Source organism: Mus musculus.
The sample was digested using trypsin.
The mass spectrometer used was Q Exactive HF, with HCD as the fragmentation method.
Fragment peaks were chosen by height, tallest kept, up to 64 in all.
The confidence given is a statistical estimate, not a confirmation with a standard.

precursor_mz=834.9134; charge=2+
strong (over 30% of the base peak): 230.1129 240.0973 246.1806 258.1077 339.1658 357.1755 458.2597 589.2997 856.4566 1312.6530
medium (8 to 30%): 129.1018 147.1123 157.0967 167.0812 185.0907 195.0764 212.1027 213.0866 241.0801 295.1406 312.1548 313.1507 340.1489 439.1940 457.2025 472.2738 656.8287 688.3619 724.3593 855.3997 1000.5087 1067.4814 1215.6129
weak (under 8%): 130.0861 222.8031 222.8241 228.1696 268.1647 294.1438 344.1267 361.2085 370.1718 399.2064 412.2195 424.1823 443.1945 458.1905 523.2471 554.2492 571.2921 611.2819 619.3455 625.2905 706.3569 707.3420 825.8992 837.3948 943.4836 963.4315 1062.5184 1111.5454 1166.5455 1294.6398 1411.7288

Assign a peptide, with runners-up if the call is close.
QEVPSQGSPAVMPDVK, 99%

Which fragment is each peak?
129.10: y1-H2O+, 130.09: y1-NH3+, 147.11: y1+, 157.10: internal PS-CO, 167.08: internal PS-H2O, 185.09: internal PS, 213.09: internal PD, 228.17: y2-H2O+, 230.11: a2+, 240.10: b2-H2O+, 241.08: b2-NH3+, 246.18: y2+, 258.11: b2+, 268.16: internal PAV, 295.14: internal PSQ-H2O, 312.15: internal PDV, 313.15: internal PSQ, 339.17: b3-H2O+, 340.15: b3-NH3+, 344.13: internal MPD, 357.18: b3+, 361.21: y3+, 370.17: internal PSQG, 399.21: internal PAVM, 412.22: internal VPSQ, 443.19: internal VMPD, 457.20: internal PSQGS, 458.26: y4+, 523.25: b5-H2O+, 571.29: y5-H2O+, 589.30: y5+, 611.28: internal PAVMPD, 656.83: y13++, 688.36: y6+, 706.36: y14++, 856.46: y8+, 943.48: y9+, 1000.51: y10+, 1062.52: b11-H2O+, 1111.55: y11-NH3+, 1294.64: y13-H2O+, 1312.65: y13+, 1411.73: y14+

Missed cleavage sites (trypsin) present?
There are none.

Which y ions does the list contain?
y1, y2, y3, y4, y5, y6, y8, y9, y10, y13 and y14.

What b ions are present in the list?
b2 and b3.